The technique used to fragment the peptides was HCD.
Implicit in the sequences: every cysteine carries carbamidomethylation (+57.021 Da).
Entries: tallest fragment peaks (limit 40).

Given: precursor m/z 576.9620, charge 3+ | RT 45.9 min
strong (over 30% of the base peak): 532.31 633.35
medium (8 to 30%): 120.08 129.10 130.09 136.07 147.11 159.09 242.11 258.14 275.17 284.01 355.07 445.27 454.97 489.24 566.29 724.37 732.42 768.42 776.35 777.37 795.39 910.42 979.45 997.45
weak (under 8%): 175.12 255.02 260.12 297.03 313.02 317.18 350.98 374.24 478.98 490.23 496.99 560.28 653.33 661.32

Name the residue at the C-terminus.
Lysine, symbol K.

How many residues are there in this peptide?
The peptide is 17 residues long.

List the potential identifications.
#1 N[Deamidated]SILHSAADSVTSAVQK: 99%

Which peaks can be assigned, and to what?
| m/z | ion |
|---|---|
| 147.11 | y(1) |
| 275.17 | y(2) |
| 374.24 | y(3) |
| 445.27 | y(4) |
| 532.31 | y(5) |
| 633.35 | y(6) |
| 317.18 | y(6) 2+ |
| 732.42 | y(7) |
| 566.29 | b(5) |
| 653.33 | b(6) |
| 795.39 | b(8) |
| 910.42 | b(9) |
| 997.45 | b(10) |
| 129.10 | y(1)-H2O |
| 130.09 | y(1)-NH3 |
| 258.14 | y(2)-NH3 |
| 979.45 | b(10)-H2O |
| 490.23 | b(10)-H2O 2+ |
| 242.11 | internal TSA-H2O |
| 260.12 | internal TSA |

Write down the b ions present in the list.
b5, b6, b8, b9 and b10.

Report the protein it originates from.
Syntaxin-binding protein 6 (STXBP6, Q8NFX7), residues 152 to 168.